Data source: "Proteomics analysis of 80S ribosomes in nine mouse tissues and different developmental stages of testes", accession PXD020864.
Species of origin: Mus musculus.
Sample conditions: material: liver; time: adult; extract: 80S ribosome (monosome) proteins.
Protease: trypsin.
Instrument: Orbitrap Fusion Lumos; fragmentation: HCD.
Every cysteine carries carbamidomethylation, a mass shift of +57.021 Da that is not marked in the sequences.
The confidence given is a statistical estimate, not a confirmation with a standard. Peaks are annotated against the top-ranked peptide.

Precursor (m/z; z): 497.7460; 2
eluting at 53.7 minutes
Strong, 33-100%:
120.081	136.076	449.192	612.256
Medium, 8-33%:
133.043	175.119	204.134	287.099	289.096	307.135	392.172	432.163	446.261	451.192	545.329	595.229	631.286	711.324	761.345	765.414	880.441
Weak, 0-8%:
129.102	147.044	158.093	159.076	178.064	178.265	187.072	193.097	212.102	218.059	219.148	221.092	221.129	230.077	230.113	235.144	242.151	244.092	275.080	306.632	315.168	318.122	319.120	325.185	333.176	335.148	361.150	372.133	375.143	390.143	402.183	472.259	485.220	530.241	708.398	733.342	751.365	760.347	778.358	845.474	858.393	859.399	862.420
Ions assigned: 204.134 [y_2 +GK], 333.176 [y_3 +E], 446.261 [y_4 +L], 545.329 [y_5 +V], 708.398 [y_6 +Y], 765.414 [y_7 +G], 880.441 [y_8 +D], 230.077 [b_2 +[+43.0058]-AD], 287.099 [b_3 +G], 129.102 [y_1-18], 315.168 [y_3-18], 136.076 [immonium Y]
Candidate sequences: {"[+43.0058]-ADGYVLEGK": 0.85}
Calculated mass: 993.4767 Da
Precursor mass error: +0.7 ppm
Observed mass: 993.477 Da
Order not shown by the fragments: G8-K9